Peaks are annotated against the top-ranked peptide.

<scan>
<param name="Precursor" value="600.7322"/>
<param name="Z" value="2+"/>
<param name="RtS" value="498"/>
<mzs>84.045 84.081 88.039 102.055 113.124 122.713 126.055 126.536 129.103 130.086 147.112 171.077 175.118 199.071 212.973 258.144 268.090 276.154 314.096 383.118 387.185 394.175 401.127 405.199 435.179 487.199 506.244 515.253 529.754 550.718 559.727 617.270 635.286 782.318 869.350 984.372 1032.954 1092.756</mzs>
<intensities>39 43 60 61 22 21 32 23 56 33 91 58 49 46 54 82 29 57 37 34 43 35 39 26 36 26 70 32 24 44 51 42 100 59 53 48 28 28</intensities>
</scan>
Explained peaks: [(84.045, "immonium E-H2O"), (84.081, "immonium K-NH3"), (88.039, "immonium D"), (102.055, "a1+"), (129.103, "y1-H2O+"), (130.086, "y1-NH3+"), (147.112, "y1+"), (199.071, "b2-H2O+"), (258.144, "y2-H2O+"), (276.154, "y2+"), (314.096, "b3-H2O+"), (387.185, "y3-H2O+"), (401.127, "b4-H2O+"), (405.199, "y3+"), (435.179, "y7++"), (506.244, "y4+"), (617.270, "y5-H2O+"), (635.286, "y5+"), (782.318, "y6+"), (869.350, "y7+"), (984.372, "y8+")]
Best candidate: ESDSM[+15.9949]ETEEK
Estimated probability: 0.99
Lower-ranked matches: -
Modifications: oxidation on M5
Formula: C45H73N11O25S
Precursor error: -0.1 ppm
Matched intensity: 65%
Bond coverage: 8 of 9
From protein: 26S proteasome non-ATPase regulatory subunit 1 (PSMD1, A0AAA9TQK0)
Location: 300-309
Precursor neutral mass: 1199.450 Da
Order not fixed by the main ion series: E1-S2

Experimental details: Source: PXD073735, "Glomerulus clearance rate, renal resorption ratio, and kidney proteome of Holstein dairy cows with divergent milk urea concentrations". The biological material was derived from Bos taurus. Experimental condition: strain: German Holstein; material: kidney cortex and medulla; medium: total mixed ration, 15% crude protein. Peptides were produced with trypsin as the protease. Note that the instrument was Q Exactive HF.